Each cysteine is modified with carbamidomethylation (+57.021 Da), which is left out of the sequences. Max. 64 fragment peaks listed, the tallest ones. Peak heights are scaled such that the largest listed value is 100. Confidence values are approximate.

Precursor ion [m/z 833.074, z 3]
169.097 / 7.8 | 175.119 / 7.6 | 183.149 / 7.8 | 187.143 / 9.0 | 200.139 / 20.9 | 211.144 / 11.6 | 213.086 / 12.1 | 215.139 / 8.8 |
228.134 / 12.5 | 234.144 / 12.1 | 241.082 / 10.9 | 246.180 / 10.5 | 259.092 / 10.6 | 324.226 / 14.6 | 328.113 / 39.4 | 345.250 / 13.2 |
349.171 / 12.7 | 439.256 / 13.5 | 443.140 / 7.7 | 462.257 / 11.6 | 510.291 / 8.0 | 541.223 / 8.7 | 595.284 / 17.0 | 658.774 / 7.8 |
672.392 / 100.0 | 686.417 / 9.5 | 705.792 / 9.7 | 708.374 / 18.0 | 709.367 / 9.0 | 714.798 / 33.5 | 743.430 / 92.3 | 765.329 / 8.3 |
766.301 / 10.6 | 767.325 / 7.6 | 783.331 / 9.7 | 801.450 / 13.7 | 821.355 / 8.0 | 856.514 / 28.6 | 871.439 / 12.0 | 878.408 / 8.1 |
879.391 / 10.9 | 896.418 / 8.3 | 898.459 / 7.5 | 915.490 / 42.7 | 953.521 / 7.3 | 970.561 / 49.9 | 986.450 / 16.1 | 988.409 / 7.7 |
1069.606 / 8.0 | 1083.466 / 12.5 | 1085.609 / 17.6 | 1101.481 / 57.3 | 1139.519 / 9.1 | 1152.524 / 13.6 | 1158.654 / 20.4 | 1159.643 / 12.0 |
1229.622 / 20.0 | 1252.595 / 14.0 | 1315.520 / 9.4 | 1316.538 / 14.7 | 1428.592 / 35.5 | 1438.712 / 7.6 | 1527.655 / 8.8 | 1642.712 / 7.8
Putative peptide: IGTDAHLYDDPDDVNIAPLLDSK, probability 0.99
Theoretical neutral mass: 2496.2020 Da; Matched intensity: 64%; Cleavages seen: 13 of 22; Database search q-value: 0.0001; Neutral mass: 2496.200 Da; Stretches of unproven order: I1-H6, P11-D13, P18-L19, S22-K23
Assigned peaks: int(AP) at 169.097, int(PL-CO) at 183.149, int(NI-CO) at 200.139, int(PL) at 211.144, int(DP) at 213.086, int(NI) at 228.134, y2+ at 234.144, int(PLL) at 324.226, int(DDP) at 328.113, y3+ at 349.171, int(PLLD) at 439.256, int(DDPD) at 443.140, y4+ at 462.257, int(PDDVN) at 541.223, b6+ at 595.284, y6+ at 672.392, b13-H2O++ at 705.792, b7+ at 708.374, b13++ at 714.798, y7+ at 743.430, b15++ at 821.355, y8+ at 856.514, b8+ at 871.439, y9-NH3+ at 953.521, y9+ at 970.561, b9+ at 986.450, b10-H2O+ at 1083.466, b10+ at 1101.481, b13+ at 1428.592, b14+ at 1527.655

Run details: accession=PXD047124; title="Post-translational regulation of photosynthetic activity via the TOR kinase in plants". Source species: Nicotiana benthamiana. The sample: material: leaf; treatment: biotin labelling; extract: streptavidin enrichment of biotinylated proteins. The proteins were cleaved with trypsin. Data were collected with HCD fragmentation on Q Exactive.